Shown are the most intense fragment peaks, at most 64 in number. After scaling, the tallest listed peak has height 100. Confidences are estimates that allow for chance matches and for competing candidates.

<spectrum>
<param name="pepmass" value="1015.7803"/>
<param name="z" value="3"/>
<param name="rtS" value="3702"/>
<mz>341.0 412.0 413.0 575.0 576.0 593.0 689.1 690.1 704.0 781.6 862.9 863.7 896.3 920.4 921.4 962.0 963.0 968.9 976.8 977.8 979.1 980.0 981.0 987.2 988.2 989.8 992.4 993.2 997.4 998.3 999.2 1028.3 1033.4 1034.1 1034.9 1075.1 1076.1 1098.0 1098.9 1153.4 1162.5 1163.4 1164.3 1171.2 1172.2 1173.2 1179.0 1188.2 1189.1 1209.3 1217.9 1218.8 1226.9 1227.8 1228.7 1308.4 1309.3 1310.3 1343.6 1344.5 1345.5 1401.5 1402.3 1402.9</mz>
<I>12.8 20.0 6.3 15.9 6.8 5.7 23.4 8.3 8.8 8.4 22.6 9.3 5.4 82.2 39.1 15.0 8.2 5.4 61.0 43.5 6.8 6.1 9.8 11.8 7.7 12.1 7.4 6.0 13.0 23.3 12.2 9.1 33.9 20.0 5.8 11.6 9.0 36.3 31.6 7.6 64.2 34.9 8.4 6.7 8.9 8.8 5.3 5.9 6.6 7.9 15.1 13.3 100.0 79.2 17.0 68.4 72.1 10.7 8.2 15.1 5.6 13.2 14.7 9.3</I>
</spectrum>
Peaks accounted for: 689.1 (y7); 781.6 (y14++); 920.4 (y16++ +DY); 976.8 (y17++ +L); 1033.4 (y18++ +L); 1098.0 (y19++ +E); 1162.5 (y20++ +E); 1226.9 (y21++ +E); 1308.4 (y22++ +Y); 1344.5 (y23++ +A); 1401.5 (y24++ +D); 593.0 (b5); 1179.0 (b19++); 341.0 (b3-H2O); 412.0 (b4-H2O); 862.9 (y15++ or b14-H2O++); 413.0 (b4-H2O isotope); 690.1 (y7 isotope)
Assignment: ENDAYEEELLDYEEEEEKVPDSAATK
Est. probability: 99%
Formula: C129H193N29O56; Theoretical neutral mass: 3044.3146 Da; Bond coverage: 11 of 25; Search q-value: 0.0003; Residues the ladder does not order: E1-N2, D11-Y12, E13-V19, P20-K26

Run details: Protein cleavage by trypsin. Fragmentation type: CID. Expect fragment mass errors of up to 0.5 m/z.